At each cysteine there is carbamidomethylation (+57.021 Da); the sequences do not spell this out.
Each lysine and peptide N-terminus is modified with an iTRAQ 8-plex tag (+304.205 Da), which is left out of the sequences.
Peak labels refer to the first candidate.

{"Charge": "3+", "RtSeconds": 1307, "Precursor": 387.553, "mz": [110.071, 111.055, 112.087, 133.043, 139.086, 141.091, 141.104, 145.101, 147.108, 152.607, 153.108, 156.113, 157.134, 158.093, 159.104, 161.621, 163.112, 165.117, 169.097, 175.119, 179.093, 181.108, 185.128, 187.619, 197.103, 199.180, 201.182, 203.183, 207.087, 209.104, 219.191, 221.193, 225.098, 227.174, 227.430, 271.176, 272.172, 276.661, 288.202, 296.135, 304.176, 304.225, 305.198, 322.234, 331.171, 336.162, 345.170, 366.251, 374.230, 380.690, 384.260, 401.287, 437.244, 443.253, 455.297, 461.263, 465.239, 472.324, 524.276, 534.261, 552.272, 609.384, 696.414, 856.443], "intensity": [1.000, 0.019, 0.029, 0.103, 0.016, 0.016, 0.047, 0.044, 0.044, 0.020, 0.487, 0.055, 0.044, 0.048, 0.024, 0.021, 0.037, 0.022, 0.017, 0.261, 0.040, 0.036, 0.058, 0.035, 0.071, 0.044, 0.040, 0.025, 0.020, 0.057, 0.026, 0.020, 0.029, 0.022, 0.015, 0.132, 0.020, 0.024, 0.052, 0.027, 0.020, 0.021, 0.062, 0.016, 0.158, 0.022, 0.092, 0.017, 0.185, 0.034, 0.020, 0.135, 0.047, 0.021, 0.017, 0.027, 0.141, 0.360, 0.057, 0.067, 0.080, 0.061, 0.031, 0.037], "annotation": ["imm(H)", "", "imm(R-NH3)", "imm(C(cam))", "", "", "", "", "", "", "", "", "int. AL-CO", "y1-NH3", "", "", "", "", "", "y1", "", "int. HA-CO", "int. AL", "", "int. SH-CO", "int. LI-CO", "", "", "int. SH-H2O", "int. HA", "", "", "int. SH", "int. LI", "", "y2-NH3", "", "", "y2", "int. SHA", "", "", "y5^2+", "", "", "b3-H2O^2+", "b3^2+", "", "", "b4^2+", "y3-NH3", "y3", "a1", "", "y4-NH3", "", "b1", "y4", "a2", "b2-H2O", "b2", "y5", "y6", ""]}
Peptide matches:
#1 CSHALIR 99%
Modified residues: only the fixed ones
Calculated mass: 1159.6439 Da
Bond coverage: 6 of 6

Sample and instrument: Sample: Capra hircus. Protease: trypsin. MS instrument: Q Exactive HF.